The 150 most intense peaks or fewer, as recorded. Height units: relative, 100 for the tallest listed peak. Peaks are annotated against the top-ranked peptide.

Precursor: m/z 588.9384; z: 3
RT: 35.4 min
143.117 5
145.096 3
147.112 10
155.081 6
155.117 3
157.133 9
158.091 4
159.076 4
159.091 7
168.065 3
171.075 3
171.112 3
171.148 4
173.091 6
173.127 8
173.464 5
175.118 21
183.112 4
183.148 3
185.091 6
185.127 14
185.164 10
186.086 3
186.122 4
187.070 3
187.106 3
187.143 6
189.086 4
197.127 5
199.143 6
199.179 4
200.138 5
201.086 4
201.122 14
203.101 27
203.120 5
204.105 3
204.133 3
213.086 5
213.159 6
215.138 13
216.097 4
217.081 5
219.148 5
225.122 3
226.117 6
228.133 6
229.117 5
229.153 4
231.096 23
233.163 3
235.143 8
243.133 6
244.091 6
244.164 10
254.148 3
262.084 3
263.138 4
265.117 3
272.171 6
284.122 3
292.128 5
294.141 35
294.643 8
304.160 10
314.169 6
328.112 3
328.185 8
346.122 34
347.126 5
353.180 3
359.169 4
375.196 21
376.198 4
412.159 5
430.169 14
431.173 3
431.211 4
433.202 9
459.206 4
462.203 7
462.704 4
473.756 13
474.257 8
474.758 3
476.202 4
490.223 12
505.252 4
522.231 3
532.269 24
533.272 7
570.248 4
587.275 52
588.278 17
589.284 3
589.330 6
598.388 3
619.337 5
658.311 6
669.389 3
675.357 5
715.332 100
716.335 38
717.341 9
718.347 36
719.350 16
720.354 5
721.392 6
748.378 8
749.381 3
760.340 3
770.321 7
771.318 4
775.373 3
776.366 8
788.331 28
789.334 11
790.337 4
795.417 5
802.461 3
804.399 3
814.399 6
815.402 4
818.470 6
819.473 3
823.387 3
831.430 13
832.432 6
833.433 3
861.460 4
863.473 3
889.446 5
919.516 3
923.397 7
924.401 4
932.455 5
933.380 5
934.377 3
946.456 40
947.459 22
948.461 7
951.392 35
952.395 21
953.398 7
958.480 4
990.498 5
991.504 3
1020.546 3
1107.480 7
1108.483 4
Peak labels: 175.12 = y1+, 304.16 = y2+, 375.20 = y3+, 490.22 = y4+, 587.28 = y5+, 294.14 = y5++, 658.31 = y6+, 715.33 = y7+, 814.40 = y8+, 430.17 = b3+, 788.33 = b6+, 951.39 = b7+, 476.20 = b7++, 1107.48 = b9+, 158.09 = y1-NH3+, 570.25 = y5-NH3+, 412.16 = b3-H2O+, 770.32 = b6-H2O+, 933.38 = b7-H2O+, 265.12 = a2+, 760.34 = a6+, 923.40 = a7+, 226.12 = internal-GAP, 228.13 = internal-VGA, 284.12 = internal-APD, 359.17 = internal-PFN, 522.23 = internal-PFNY, 294.64 = y5++ isotope, 376.20 = y3+ isotope, 431.17 = b3+ isotope, 588.28 = y5+ isotope, 589.28 = y5+ 2nd isotope, 716.34 = y7+ isotope, 717.34 = y7+ 2nd isotope, 771.32 = b6-H2O+ isotope, 789.33 = b6+ isotope, 790.34 = b6+ 2nd isotope, 815.40 = y8+ isotope, 924.40 = a7+ isotope, 934.38 = b7-H2O+ isotope, 952.40 = b7+ isotope, 953.40 = b7+ 2nd isotope, 1108.48 = b9+ isotope
Matches: {"EYHPFNYVGAPDAER": "99%"}
Formula: C80H109N21O25 | Calculated monoisotopic mass: 1763.7903 Da | Precursor error: +1.7 ppm | Intensity explained: 43% | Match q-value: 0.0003 | Order not shown by the fragments: E1-H3, P4-N6
Probable co-eluting peptide: ELGAEGIGLC(+57.02)R, charge 2, m/z 587.80; its peaks: 243.13 = b2+, 505.25 = y4+, 675.36 = y6+, 804.40 = y7+, 932.46 = y9+

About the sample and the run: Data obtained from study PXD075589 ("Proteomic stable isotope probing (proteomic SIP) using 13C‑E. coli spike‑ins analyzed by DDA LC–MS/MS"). Sample details: organism: mouse gut microbiome with Escherichia coli spike-in; material: feces peptides spiked with E. coli peptides; treatment: 13C-labeled E. coli peptide spike-in; dose: 50 atom% 13C. Digestion protease: trypsin. Instrument: Orbitrap Fusion; fragmentation: HCD.